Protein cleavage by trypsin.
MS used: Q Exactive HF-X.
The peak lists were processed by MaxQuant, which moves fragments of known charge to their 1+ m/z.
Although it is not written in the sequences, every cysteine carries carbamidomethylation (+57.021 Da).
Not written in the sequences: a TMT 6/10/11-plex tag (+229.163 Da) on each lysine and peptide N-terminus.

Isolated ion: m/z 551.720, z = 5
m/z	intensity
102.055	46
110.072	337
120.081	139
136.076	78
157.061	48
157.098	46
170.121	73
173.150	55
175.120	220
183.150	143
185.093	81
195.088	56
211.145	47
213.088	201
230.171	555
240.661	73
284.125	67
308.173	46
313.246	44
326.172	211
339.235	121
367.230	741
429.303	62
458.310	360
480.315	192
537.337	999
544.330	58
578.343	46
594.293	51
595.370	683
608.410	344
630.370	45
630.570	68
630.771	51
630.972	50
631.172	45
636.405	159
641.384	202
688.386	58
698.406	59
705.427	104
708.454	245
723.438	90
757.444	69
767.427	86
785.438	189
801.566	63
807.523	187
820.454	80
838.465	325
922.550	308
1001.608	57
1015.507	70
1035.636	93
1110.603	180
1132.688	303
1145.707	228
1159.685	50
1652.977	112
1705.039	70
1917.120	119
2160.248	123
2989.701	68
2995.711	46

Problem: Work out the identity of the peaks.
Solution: 175.120 = y1 +R; 458.310 = y4 +GLI; 595.370 = y5 +H; 708.454 = y6 +L; 807.523 = y7 +V; 922.550 = y8 +D; 1035.636 = y9 +I; 1132.688 = y10 +P; 1705.039 = y14; 1917.120 = y16 +PD; 367.230 = b1 +H; 480.315 = b2 +L; 240.661 = b2++; 537.337 = b3 +G; 636.405 = b4 +V; 723.438 = b5 +S; 838.465 = b6 +D; 785.438 = b19+++; 578.343 = y5-NH3; 705.427 = b5-H2O; 820.454 = b6-H2O; 339.235 = a1; 608.410 = a4; 157.098 = int GV; 183.150 = int PI-CO; 185.093 = int SP; 195.088 = int HG; 211.145 = int PI; 213.088 = int DP; 284.125 = int PDA; 308.173 = int LHG; 326.172 = int PID; 429.303 = int AK; 544.330 = int DAK; 641.384 = int PDAK; 698.406 = int PDAKG; 110.072 = imm. H; 230.171 = tag ion

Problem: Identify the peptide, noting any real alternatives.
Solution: HLGVSDPDAKGSPIDVLHGLIR, 99%

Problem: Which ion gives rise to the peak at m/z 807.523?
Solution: The ion y7 gives the peak at m/z 807.523; it corresponds to the last 7 residues (VLHGLIR), charge 1+.

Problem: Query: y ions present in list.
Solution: y1, y4, y5, y6, y7, y8, y9, y10, y14 and y16.